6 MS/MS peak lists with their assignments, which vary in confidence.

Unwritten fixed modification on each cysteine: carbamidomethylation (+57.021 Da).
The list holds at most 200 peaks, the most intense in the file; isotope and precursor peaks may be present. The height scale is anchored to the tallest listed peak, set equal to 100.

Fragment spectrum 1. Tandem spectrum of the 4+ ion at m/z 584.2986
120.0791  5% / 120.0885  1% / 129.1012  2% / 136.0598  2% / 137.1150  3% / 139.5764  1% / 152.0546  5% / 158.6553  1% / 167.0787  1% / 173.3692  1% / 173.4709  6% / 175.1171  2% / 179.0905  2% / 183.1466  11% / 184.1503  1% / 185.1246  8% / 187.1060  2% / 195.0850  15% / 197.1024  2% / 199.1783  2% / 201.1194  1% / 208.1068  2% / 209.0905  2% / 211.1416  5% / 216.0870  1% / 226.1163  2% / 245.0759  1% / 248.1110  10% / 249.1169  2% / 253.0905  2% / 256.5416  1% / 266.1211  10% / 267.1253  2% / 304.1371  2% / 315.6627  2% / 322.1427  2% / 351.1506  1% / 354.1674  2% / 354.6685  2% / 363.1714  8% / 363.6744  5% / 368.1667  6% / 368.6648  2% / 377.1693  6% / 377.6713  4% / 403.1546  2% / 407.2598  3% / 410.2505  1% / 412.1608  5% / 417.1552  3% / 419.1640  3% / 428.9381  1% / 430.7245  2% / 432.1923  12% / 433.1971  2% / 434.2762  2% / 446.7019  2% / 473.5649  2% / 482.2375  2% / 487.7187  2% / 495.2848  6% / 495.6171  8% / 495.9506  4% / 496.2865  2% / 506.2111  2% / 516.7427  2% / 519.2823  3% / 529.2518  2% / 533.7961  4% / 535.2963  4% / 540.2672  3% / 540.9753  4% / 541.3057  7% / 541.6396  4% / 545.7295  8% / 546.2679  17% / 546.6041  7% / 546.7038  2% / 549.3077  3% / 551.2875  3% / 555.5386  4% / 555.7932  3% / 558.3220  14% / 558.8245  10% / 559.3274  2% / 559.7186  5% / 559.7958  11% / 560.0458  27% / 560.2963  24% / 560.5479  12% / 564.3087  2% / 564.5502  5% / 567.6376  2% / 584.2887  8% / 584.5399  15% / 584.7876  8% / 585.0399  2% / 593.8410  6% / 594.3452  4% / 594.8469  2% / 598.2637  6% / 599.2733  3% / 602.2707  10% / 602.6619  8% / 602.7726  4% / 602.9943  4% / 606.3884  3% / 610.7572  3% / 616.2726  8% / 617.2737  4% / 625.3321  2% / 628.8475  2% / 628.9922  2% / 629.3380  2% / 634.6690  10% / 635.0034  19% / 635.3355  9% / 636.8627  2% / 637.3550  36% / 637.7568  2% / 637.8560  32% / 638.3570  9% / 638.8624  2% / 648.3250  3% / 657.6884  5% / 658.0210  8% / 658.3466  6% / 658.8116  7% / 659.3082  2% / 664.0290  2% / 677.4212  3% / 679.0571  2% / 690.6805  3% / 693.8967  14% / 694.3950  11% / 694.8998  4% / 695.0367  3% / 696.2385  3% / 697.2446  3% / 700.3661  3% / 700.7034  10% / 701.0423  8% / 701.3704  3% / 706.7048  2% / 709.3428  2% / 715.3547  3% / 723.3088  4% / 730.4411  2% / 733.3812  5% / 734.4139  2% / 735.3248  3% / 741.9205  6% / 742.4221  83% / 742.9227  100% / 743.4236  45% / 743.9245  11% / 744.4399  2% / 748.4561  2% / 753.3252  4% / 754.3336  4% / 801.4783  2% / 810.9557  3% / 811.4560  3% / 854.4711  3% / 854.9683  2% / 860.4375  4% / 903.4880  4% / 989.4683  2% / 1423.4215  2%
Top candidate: HGAPS(+79.97)PSHPISAPQAAAAAALR(+10.01)R(+10.01)
Certainty: firm
Theoretical neutral mass: 2333.1657 Da
Mass error: -0.2 ppm
Cleavages seen: 15 of 22
Measured neutral mass: 2333.165 Da
Stretches of unproven order: H1-G2, S5-P6, P13-A15, A19-R22
Peaks accounted for: y1+ (185.1246), b2+ (195.0850), internal GAP (226.1163), b3-H2O+ (248.1110), b3-H2O+ isotope (249.1169), b3+ (266.1211), b3+ isotope (267.1253), internal PSH-H2O (304.1371), internal PSH (322.1427), b4+ (363.1714), b8-H3PO4++ (377.1693), b8-H3PO4++ isotope (377.6713), y8++ (410.2505), b8-H2O++ (417.1552), b5-H3PO4+ (432.1923), b5-H3PO4+ isotope (433.1971), b10-H3PO4++ (482.2375), y15+++ (495.2848), y15+++ isotope (495.6171), y15+++ 2nd isotope (495.9506), y15+++ 3rd isotope (496.2865), b6-H3PO4+ (529.2518), y16+++ (540.9753), y11++ (558.3220), y11++ isotope (558.8245), y11++ 2nd isotope (559.3274), parent-H3PO4++++ (559.7958), parent-H3PO4++++ isotope (560.0458), parent-H3PO4++++ 2nd isotope (560.2963), parent-H3PO4++++ 3rd isotope (560.5479), parent++++ (584.2887), parent++++ isotope (584.5399), parent++++ 2nd isotope (584.7876), parent++++ 3rd isotope (585.0399), y12++ (593.8410), y12++ isotope (594.3452), y12++ 2nd isotope (594.8469), y5+ (606.3884), b7-H3PO4+ (616.2726), b7-H3PO4+ isotope (617.2737), y13-NH3++ (628.8475), y13++ (637.3550), y13++ isotope (637.8560), y13++ 2nd isotope (638.3570), y13++ 3rd isotope (638.8624), y6+ (677.4212), y14++ (693.8967), y14++ isotope (694.3950), y14++ 2nd isotope (694.8998), b7-H2O+ (696.2385), b15-H3PO4++ (709.3428), y15++ (742.4221), y15++ isotope (742.9227), y15++ 2nd isotope (743.4236), y15++ 3rd isotope (743.9245), y7+ (748.4561), b8-H3PO4+ (753.3252), b8-H3PO4+ isotope (754.3336), y16++ (810.9557), y16++ isotope (811.4560), y17++ (854.4711), y17++ isotope (854.9683)

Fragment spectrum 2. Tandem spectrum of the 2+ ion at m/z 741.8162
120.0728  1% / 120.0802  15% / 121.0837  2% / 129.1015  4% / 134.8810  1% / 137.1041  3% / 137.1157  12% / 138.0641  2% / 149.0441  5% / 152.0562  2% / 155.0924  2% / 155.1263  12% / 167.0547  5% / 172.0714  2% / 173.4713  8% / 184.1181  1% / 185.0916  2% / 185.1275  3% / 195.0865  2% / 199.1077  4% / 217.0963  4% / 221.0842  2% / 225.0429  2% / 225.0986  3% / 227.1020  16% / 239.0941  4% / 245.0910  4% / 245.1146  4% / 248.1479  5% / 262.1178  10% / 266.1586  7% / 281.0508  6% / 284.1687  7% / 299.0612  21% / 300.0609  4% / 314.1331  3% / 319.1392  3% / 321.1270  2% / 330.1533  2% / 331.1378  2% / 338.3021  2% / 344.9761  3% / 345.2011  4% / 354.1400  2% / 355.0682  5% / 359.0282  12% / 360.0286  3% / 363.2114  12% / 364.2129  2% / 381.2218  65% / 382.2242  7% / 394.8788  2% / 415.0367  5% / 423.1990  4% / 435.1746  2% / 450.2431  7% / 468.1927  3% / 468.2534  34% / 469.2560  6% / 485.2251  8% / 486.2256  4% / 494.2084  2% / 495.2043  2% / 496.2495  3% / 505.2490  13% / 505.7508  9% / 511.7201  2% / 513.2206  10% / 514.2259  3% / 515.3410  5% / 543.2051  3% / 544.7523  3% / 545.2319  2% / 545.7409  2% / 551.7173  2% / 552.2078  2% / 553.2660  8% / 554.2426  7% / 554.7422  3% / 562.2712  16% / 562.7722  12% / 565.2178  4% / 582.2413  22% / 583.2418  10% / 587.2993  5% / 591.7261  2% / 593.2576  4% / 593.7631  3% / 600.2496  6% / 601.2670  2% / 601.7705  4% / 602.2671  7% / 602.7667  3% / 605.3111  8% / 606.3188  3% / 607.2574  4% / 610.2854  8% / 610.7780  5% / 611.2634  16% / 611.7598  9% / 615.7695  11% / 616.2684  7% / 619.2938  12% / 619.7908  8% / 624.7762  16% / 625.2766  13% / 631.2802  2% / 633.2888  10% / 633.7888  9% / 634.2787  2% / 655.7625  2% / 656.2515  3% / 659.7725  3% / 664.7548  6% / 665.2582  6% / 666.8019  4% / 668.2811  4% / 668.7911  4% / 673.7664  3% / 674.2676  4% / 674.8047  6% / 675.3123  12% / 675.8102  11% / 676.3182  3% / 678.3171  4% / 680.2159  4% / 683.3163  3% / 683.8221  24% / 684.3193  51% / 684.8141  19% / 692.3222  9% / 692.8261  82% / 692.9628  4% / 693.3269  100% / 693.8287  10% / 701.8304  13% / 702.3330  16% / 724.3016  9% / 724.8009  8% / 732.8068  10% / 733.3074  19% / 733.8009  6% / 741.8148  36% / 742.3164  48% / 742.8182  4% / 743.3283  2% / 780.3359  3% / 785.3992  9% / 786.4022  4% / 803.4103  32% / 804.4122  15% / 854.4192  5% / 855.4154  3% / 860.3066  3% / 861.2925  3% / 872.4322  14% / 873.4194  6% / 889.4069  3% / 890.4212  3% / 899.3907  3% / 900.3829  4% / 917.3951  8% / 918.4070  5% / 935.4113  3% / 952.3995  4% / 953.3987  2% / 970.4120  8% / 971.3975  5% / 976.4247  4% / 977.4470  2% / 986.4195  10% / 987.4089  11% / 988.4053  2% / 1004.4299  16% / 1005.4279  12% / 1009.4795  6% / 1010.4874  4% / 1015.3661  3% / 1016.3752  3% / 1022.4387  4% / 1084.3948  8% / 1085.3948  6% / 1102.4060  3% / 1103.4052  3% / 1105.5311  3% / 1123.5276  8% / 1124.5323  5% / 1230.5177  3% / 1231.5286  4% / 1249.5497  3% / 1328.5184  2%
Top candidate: FNGGHS(+79.97)PTHSPEK(+8.01)
Certainty: firm
Theoretical neutral mass: 1481.6180 Da
Mass error: -0.1 ppm
Cleavages seen: 11 of 12
Measured neutral mass: 1481.618 Da
Stretches of unproven order: P7-T8
Peaks accounted for: Imm-F (120.0802), Imm-F isotope (121.0837), y1-H2O+ (137.1157), y1+ (155.1263), internal NG (172.0714), internal SP (185.0916), internal GH (195.0865), internal PT (199.1077), internal HS (225.0986), internal PE (227.1020), b2-NH3+ (245.0910), b2+ (262.1178), y2-H2O+ (266.1586), y2+ (284.1687), internal SPE (314.1331), b3+ (319.1392), y3-H2O+ (363.2114), y3-H2O+ isotope (364.2129), y3+ (381.2218), y3+ isotope (382.2242), internal PTHS (423.1990), y4-H2O+ (450.2431), y4+ (468.2534), y4+ isotope (469.2560), a5+ (485.2251), a5+ isotope (486.2256), b5-H2O+ (495.2043), y9-H3PO4++ (505.2490), y9-H3PO4++ isotope (505.7508), b5+ (513.2206), b5+ isotope (514.2259), y9-H2O++ (545.2319), y9-H2O++ isotope (545.7409), y9++ (554.2426), y9++ isotope (554.7422), y11-H3PO4++ (562.2712), y11-H3PO4++ isotope (562.7722), b6-H3PO4+ (582.2413), b6-H3PO4+ isotope (583.2418), y5-H2O+ (587.2993), b11-NH3++ (591.7261), y5+ (605.3111), y5+ isotope (606.3188), y11++ (611.2634), y11++ isotope (611.7598), b12-H3PO4++ (615.7695), b12-H3PO4++ isotope (616.2684), y12-H3PO4++ (619.2938), y12-H3PO4++ isotope (619.7908), y12-NH3++ (659.7725), b12++ (664.7548), b12++ isotope (665.2582), y12++ (668.2811), y12++ isotope (668.7911), b6+ (680.2159), parent-H3PO4++ (692.8261), parent-H3PO4++ isotope (693.3269), parent-H3PO4++ 2nd isotope (693.8287), parent-H2O++ (732.8068), parent-NH3++ (733.3074), parent-NH3++ isotope (733.8009), parent++ (741.8148), parent++ isotope (742.3164), parent++ 2nd isotope (742.8182), parent++ 3rd isotope (743.3283), b8-H3PO4+ (780.3359), y7-H2O+ (785.3992), y7-H2O+ isotope (786.4022), y7+ (803.4103), y7+ isotope (804.4122), b8-H2O+ (860.3066), b8-NH3+ (861.2925), y8-H3PO4+ (872.4322), b9-H3PO4+ (917.3951), b9-H3PO4+ isotope (918.4070), y8-H2O+ (952.3995), y8-H2O+ isotope (953.3987), y8+ (970.4120), b10-H3PO4+ (1004.4299), b10-H3PO4+ isotope (1005.4279), y9-H3PO4+ (1009.4795), y9-H3PO4+ isotope (1010.4874), b9+ (1015.3661), b9+ isotope (1016.3752), b10-H2O+ (1084.3948), b10-H2O+ isotope (1085.3948), b10+ (1102.4060), b10+ isotope (1103.4052), y11-H3PO4+ (1123.5276), y11-H3PO4+ isotope (1124.5323), b12-H3PO4+ (1230.5177), b12-H3PO4+ isotope (1231.5286), b12+ (1328.5184)

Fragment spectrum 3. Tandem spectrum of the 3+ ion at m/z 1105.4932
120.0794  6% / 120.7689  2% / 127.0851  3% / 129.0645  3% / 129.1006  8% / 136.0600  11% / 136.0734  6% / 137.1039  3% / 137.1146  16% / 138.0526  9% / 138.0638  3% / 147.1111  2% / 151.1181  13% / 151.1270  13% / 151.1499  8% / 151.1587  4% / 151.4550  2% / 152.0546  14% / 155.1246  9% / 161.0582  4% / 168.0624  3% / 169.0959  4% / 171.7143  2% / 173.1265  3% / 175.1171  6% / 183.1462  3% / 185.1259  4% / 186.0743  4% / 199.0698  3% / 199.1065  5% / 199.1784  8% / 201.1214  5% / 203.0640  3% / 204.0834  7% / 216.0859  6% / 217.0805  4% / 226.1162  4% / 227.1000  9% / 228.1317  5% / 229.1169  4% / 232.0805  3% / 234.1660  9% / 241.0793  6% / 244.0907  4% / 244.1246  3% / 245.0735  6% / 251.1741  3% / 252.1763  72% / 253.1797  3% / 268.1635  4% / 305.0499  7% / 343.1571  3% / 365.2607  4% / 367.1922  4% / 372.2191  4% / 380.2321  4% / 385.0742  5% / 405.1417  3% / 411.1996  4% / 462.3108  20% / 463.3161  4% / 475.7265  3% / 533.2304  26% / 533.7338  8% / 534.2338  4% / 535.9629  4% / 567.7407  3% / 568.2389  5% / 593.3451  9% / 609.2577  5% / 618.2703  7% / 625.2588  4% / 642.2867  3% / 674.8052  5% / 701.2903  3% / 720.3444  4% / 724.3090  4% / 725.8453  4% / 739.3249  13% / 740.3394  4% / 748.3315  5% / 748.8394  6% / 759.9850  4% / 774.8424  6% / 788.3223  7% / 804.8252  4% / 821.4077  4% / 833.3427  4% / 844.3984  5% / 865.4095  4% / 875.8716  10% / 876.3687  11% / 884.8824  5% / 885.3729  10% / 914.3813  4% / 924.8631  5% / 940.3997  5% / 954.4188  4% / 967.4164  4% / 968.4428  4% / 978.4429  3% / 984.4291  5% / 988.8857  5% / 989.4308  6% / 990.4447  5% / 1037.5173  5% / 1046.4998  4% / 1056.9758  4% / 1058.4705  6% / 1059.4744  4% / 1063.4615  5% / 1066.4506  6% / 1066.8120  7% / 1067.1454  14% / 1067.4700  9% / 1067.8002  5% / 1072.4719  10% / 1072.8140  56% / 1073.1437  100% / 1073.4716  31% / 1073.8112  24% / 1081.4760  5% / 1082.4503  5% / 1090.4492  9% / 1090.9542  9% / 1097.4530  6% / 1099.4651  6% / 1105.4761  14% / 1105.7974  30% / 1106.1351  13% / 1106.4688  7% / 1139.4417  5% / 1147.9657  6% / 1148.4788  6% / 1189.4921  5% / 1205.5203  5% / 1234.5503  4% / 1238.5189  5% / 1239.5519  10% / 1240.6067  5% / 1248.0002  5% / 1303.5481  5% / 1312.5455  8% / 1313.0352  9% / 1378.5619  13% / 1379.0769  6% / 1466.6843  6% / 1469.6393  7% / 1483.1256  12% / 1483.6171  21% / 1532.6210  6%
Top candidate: R(+10.01)TR(+10.01)EEEEDS(+79.97)TIEASDQVSDDTVEMPLPK(+8.01)
Certainty: fair
Close rivals: R(+10.01)TR(+10.01)EEEEDST(+79.97)IEASDQVSDDTVEMPLPK(+8.01) - speculative
Measured neutral mass: 3313.458 Da
Peaks accounted for, assuming the first: y1-H2O+ (137.1146), y1+ (155.1246), internal TV-CO (173.1265), internal DT-H2O (199.0698), internal TV (201.1214), internal SD (203.0640), internal DT (217.0805), internal QV (228.1317), internal VE (229.1169), y2-H2O+ (234.1660), internal DQ (244.0907), internal ED (245.0735), y2+ (252.1763), y2+ isotope (253.1797), b2+ (268.1635), internal DQV (343.1571), y3+ (365.2607), b6++ (411.1996), y4+ (462.3108), y4+ isotope (463.3161), b7++ (475.7265), b8++ (533.2304), b8++ isotope (533.7338), b8++ 2nd isotope (534.2338), b9-H3PO4++ (567.7407), y5+ (593.3451), b10-H3PO4++ (618.2703), b11-H3PO4++ (674.8052), b12-H3PO4++ (739.3249), b13-H3PO4++ (774.8424), b12++ (788.3223), b6+ (821.4077), b15-H3PO4++ (875.8716), b15-H3PO4++ isotope (876.3687), b15++ (924.8631), b16++ (988.8857), b17-H3PO4++ (989.4308), y9+ (1037.5173), parent-H3PO4+++ (1072.8140), parent-H3PO4+++ isotope (1073.1437), parent-H3PO4+++ 2nd isotope (1073.4716), parent-H3PO4+++ 3rd isotope (1073.8112), b19-H3PO4++ (1090.4492), b19-H3PO4++ isotope (1090.9542), parent-H2O+++ (1099.4651), parent+++ (1105.4761), parent+++ isotope (1105.7974), parent+++ 2nd isotope (1106.1351), parent+++ 3rd isotope (1106.4688), b19++ (1139.4417), b20-H3PO4++ (1147.9657), b20-H3PO4++ isotope (1148.4788), y11+ (1239.5519), b22-H3PO4++ (1248.0002), y23-NH3++ (1303.5481), b23-H3PO4++ (1312.5455), b23-H3PO4++ isotope (1313.0352), y13+ (1466.6843), b26-H3PO4++ (1483.1256), b26-H3PO4++ isotope (1483.6171)

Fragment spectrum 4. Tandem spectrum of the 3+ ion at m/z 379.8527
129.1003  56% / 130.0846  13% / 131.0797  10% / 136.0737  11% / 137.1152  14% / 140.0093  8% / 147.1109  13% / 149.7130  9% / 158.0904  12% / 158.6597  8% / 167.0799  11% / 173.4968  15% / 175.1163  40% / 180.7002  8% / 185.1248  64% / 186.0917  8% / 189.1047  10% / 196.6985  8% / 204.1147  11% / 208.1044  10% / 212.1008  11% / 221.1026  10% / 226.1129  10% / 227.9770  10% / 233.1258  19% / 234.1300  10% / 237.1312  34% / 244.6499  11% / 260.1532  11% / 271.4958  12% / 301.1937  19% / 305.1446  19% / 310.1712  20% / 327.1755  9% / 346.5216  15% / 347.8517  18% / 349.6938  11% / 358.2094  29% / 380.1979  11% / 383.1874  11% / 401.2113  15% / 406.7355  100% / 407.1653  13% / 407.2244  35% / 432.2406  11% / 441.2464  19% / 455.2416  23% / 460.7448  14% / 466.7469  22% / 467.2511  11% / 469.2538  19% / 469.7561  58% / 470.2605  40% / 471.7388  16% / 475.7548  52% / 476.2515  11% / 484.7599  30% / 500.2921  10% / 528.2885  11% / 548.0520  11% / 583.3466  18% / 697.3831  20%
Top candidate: ASS(+79.97)PNLHR(+10.01)R(+10.01)
Certainty: good
Theoretical neutral mass: 1136.5355 Da
Mass error: +0.7 ppm
Cleavages seen: 5 of 8
Measured neutral mass: 1136.536 Da
Stretches of unproven order: A1-S3, H7-R8
Peaks accounted for: a2+ (131.0797), y1+ (185.1248), y3++ (244.6499), y6+++ (271.4958), y4++ (301.1937), y5-NH3++ (349.6938), y5++ (358.2094), y6++ (406.7355), y7-H3PO4++ (441.2464), y8-H3PO4++ (484.7599)

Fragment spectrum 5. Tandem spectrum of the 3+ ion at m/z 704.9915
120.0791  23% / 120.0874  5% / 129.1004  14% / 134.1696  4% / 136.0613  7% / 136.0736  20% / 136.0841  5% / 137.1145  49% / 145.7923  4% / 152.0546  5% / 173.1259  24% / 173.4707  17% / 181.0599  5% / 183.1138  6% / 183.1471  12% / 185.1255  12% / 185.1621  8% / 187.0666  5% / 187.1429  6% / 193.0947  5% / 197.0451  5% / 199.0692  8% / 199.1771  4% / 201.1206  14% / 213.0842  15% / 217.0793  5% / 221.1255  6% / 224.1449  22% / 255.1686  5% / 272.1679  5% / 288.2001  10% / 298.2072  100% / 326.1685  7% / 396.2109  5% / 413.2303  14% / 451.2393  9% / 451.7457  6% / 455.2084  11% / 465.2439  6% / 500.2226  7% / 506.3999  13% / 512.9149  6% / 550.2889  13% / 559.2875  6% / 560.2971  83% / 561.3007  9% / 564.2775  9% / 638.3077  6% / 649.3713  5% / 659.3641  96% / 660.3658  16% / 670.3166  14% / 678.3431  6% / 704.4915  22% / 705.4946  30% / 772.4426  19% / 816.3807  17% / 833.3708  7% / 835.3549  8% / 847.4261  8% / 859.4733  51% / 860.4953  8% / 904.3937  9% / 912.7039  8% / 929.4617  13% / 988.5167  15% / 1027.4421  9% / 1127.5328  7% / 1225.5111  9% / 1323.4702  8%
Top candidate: SK(+8.01)PDLES(+79.97)S(+79.97)LESLVFDLR(+10.01)
Certainty: firm
Theoretical neutral mass: 2111.9548 Da
Mass error: -1.0 ppm
Cleavages seen: 10 of 16
Measured neutral mass: 2111.953 Da
Stretches of unproven order: S1-K2, P3-E6, S7-L9
Peaks accounted for: Imm-F (120.0791), internal SL-CO (173.1259), internal SL-H2O (183.1138), y1+ (185.1255), internal ES-H2O (199.0692), internal SL (201.1206), internal PD (213.0842), internal ES (217.0793), b2+ (224.1449), y2+ (298.2072), internal PDL (326.1685), y3+ (413.2303), internal PDLE (455.2084), y4+ (560.2971), y4+ isotope (561.3007), y5+ (659.3641), y5+ isotope (660.3658), b6+ (678.3431), y6+ (772.4426), y7+ (859.4733), y8+ (988.5167), b9-H3PO4+ (1027.4421), b11-H2O+ (1323.4702)

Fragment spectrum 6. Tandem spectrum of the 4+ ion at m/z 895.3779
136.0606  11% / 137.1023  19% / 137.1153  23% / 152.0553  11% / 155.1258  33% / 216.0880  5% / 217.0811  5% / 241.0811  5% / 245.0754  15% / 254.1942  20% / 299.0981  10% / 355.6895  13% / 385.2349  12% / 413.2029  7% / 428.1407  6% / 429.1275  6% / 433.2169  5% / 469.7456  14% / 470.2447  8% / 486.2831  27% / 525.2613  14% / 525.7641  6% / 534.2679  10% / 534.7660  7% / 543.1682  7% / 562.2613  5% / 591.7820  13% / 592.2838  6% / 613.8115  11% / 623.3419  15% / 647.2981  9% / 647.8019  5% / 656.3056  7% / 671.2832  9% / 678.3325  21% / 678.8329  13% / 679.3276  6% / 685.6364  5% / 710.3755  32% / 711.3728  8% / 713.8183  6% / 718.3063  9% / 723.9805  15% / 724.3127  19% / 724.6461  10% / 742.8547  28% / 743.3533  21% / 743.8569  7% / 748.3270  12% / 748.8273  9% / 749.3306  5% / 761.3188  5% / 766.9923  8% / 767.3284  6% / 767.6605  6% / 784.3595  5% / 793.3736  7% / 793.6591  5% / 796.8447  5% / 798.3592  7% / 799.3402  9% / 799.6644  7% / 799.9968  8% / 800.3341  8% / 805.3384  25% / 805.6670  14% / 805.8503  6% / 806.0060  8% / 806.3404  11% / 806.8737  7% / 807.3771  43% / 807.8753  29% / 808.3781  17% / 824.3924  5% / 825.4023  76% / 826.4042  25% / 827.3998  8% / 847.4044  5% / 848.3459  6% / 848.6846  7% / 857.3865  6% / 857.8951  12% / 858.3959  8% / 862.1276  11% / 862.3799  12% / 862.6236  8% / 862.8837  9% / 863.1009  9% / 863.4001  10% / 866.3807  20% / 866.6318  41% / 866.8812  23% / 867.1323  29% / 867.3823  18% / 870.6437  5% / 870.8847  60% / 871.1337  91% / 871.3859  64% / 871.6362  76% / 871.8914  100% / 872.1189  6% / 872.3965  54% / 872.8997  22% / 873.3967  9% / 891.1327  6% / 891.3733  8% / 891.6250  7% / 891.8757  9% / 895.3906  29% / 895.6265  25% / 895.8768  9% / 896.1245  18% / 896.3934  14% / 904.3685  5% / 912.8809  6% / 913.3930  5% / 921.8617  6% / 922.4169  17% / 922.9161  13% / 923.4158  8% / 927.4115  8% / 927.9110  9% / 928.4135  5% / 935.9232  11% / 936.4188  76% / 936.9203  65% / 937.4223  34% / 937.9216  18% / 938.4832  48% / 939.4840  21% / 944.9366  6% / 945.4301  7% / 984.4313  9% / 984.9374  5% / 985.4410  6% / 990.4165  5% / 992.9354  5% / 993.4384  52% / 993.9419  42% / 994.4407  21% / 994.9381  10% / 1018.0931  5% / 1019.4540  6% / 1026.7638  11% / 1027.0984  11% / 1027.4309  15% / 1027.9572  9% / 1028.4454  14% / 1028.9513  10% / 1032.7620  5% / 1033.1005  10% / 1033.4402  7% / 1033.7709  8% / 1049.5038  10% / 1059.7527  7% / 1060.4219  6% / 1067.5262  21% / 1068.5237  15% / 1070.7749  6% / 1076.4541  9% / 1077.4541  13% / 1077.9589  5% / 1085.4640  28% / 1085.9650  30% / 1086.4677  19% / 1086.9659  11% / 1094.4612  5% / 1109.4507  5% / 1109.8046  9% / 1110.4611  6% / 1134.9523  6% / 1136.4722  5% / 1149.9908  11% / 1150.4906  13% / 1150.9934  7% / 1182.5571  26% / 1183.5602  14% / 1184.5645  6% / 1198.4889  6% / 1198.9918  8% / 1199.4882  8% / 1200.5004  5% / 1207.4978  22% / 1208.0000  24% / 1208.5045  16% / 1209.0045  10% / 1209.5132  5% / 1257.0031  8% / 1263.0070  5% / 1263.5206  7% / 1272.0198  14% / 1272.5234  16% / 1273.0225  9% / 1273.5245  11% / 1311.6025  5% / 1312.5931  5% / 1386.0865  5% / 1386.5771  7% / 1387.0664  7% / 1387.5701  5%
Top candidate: R(+10.01)HEEQQR(+10.01)ELEEEEENS(+79.97)DEDELDSHTMVK(+8.01)
Certainty: firm
Theoretical neutral mass: 3577.4782 Da
Mass error: +1.2 ppm
Cleavages seen: 21 of 27
Measured neutral mass: 3577.482 Da
Stretches of unproven order: R1-E3, Q5-L9
Peaks accounted for: y1-H2O+ (137.1153), y1+ (155.1258), internal DE-CO (217.0811), internal DE (245.0754), y2+ (254.1942), y6++ (355.6895), y3+ (385.2349), y7++ (413.2029), b3+ (433.2169), y8++ (469.7456), y8++ isotope (470.2447), y4+ (486.2831), y9-H2O++ (525.2613), y9-H2O++ isotope (525.7641), y9++ (534.2679), y9++ isotope (534.7660), b4+ (562.2613), y10++ (591.7820), y10++ isotope (592.2838), b9++ (613.8115), y5+ (623.3419), y11-H2O++ (647.2981), y11-H2O++ isotope (647.8019), y11++ (656.3056), b10++ (678.3325), b10++ isotope (678.8329), b10++ 2nd isotope (679.3276), y6+ (710.3755), y6+ isotope (711.3728), y12++ (713.8183), b16+++ (718.3063), b11++ (742.8547), b11++ isotope (743.3533), b11++ 2nd isotope (743.8569), y13-H3PO4++ (748.3270), y13-H3PO4++ isotope (748.8273), y13-H3PO4++ 2nd isotope (749.3306), b12-H2O++ (798.3592), b18+++ (799.6644), b18+++ isotope (799.9968), b18+++ 2nd isotope (800.3341), y14-H3PO4++ (805.3384), y14-H3PO4++ isotope (805.8503), y14-H3PO4++ 2nd isotope (806.3404), b12++ (807.3771), b12++ isotope (807.8753), b12++ 2nd isotope (808.3781), y7+ (825.4023), y7+ isotope (826.4042), y7+ 2nd isotope (827.3998), parent-H3PO4++++ (870.8847), parent-H3PO4++++ isotope (871.1337), parent-H3PO4++++ 2nd isotope (871.3859), parent-H3PO4++++ 3rd isotope (871.6362), b13++ (871.8914), b13++ isotope (872.3965), b13++ 2nd isotope (872.8997), b13++ 3rd isotope (873.3967), parent-NH3++++ (891.1327), parent-NH3++++ isotope (891.3733), parent-NH3++++ 2nd isotope (891.6250), parent-NH3++++ 3rd isotope (891.8757), b14-H2O++ (927.4115), b14-NH3++ (927.9110), b14-NH3++ isotope (928.4135), b14++ (936.4188), b14++ isotope (936.9203), b14++ 2nd isotope (937.4223), b14++ 3rd isotope (937.9216), y8+ (938.4832), y8+ isotope (939.4840), b15-H2O++ (984.4313), b15-H2O++ isotope (984.9374), b15-H2O++ 2nd isotope (985.4410), b15++ (993.4384), b15++ isotope (993.9419), b15++ 2nd isotope (994.4407), b15++ 3rd isotope (994.9381), b16-H3PO4++ (1027.9572), b16-H3PO4++ isotope (1028.4454), b16-H3PO4++ 2nd isotope (1028.9513), y9-H2O+ (1049.5038), y9+ (1067.5262), y9+ isotope (1068.5237), b17-H3PO4++ (1085.4640), b17-H3PO4++ isotope (1085.9650), b17-H3PO4++ 2nd isotope (1086.4677), b17-H3PO4++ 3rd isotope (1086.9659), b18-H3PO4++ (1149.9908), b18-H3PO4++ isotope (1150.4906), b18-H3PO4++ 2nd isotope (1150.9934), y10+ (1182.5571), y10+ isotope (1183.5602), y10+ 2nd isotope (1184.5645), b19-H3PO4++ (1207.4978), b19-H3PO4++ isotope (1208.0000), b19-H3PO4++ 2nd isotope (1208.5045), b19-H3PO4++ 3rd isotope (1209.0045), b20-H3PO4++ (1272.0198), b20-H3PO4++ isotope (1272.5234), b20-H3PO4++ 2nd isotope (1273.0225), b20-H3PO4++ 3rd isotope (1273.5245), y11+ (1311.6025), y11+ isotope (1312.5931), b22-H3PO4++ (1386.0865), b22-H3PO4++ isotope (1386.5771), b22-H3PO4++ 2nd isotope (1387.0664), b22-H3PO4++ 3rd isotope (1387.5701)

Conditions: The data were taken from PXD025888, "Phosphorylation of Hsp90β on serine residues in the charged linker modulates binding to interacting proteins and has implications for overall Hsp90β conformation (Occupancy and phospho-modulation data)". Source organism: Homo sapiens. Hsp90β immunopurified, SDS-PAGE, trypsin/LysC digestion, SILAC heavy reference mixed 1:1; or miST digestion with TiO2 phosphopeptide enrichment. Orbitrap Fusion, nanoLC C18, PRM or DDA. Note that the instrument was Orbitrap Fusion.